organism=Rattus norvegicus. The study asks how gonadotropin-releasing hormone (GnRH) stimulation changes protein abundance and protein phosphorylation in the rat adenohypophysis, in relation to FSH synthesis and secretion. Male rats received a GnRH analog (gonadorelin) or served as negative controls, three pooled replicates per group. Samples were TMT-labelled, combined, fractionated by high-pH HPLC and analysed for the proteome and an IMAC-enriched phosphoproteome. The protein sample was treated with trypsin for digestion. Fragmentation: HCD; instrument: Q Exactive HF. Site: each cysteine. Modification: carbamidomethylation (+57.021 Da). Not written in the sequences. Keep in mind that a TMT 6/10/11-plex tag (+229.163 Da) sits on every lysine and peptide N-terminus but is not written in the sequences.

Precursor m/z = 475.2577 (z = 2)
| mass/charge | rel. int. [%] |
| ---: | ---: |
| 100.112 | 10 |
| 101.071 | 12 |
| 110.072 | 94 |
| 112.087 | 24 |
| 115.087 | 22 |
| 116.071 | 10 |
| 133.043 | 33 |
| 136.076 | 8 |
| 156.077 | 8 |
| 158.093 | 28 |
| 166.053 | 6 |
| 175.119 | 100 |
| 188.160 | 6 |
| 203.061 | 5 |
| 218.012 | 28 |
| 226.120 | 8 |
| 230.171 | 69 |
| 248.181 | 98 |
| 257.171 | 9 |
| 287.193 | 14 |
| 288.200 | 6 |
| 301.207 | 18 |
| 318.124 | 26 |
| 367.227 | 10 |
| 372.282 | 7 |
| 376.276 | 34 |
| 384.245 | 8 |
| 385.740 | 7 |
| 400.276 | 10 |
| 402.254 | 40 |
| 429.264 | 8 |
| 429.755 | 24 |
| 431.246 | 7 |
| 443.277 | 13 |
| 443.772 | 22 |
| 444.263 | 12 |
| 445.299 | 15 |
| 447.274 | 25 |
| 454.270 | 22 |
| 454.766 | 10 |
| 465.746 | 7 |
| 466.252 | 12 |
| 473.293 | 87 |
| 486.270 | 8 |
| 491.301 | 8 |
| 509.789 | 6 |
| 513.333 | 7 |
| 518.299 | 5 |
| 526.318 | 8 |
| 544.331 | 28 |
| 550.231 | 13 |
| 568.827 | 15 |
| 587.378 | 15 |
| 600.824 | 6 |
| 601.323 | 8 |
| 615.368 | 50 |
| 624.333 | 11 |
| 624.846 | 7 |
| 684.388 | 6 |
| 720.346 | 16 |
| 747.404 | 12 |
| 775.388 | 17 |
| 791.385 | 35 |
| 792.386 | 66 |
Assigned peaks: [(175.12, "y(1)"), (287.19, "b(1)"), (400.28, "b(2)"), (544.33, "b(4)"), (615.37, "b(5)"), (158.09, "y(1)-NH3"), (318.12, "y(2)-NH3"), (526.32, "b(4)-H2O"), (372.28, "a(2)"), (466.25, "parent-H2O^2"), (112.09, "immonium R-NH3"), (133.04, "immonium C(cam)"), (230.17, "cleaved tag")]
Sequence: GIGSACR (probable, 85%); alternatively other (outside chance, 15%)
Mods: only the fixed ones; Explained intensity: 30%; Bonds covered: 5 of 6; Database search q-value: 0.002; Precursor neutral mass: 948.501 Da; Order not shown by the fragments: G3-S4